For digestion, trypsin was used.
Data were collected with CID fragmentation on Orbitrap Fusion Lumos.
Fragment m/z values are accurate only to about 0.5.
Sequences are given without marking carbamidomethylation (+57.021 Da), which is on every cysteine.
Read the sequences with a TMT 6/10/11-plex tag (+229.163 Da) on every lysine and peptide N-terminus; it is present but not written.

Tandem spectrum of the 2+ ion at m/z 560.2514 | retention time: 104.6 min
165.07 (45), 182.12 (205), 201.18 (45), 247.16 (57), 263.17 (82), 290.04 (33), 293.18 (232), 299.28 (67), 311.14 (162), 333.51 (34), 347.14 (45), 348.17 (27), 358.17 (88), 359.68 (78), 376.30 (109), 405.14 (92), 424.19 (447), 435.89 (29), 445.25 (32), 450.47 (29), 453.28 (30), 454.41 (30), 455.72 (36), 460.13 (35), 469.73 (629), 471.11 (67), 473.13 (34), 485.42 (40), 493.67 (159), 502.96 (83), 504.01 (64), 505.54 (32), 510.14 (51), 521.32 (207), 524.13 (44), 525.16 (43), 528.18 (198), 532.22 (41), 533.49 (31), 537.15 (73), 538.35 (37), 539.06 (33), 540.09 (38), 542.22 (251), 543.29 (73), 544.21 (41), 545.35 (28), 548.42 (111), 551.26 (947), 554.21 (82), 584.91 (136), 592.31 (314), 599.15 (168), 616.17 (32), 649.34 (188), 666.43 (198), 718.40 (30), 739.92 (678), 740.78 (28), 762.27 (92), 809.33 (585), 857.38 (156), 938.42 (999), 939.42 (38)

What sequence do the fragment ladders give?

Precursor: m/z 560.2514; charge: 2+; neutral mass: 1118.488 Da.

Here is the y series, read from the C-terminus and starting from water plus a proton (19.018):
y1 182.12: +163.10 = Y
y2 311.14: +129.02 = E
y3 471.11: +159.97 = C(+57.02)
y4 528.18: +57.07 = G
y5 599.15: +70.97 = A
y6 762.27: +163.12 = Y
Remainder from the last y ion to MH+: 357.23 = Q with the terminal +229.16

In the b series, reading runs from the N-terminus and begins at a proton (1.007):
b1 358.17: +357.16 = Q with the terminal +229.16
b2 521.32: +163.15 = Y
b3 592.31: +70.99 = A
b4 649.34: +57.03 = G
b5 809.33: +159.99 = C(+57.02)
b6 938.42: +129.09 = E
Taking water and the last b ion from MH+ leaves 163.06 = Y

The peptide in the match is QYAGCEY, at 1118.491 Da by calculation.

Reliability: firm, 99%
Ions assigned:
- 182.12: y1
- 311.14: y2
- 471.11: y3
- 528.18: y4
- 599.15: y5
- 762.27: y6
- 358.17: b1
- 521.32: b2
- 592.31: b3
- 649.34: b4
- 809.33: b5
- 938.42: b6
- 165.07: y1-17
- 293.18: y2-18
- 510.14: y4-18
- 551.26: precursor-18^2
- 939.42: b6+i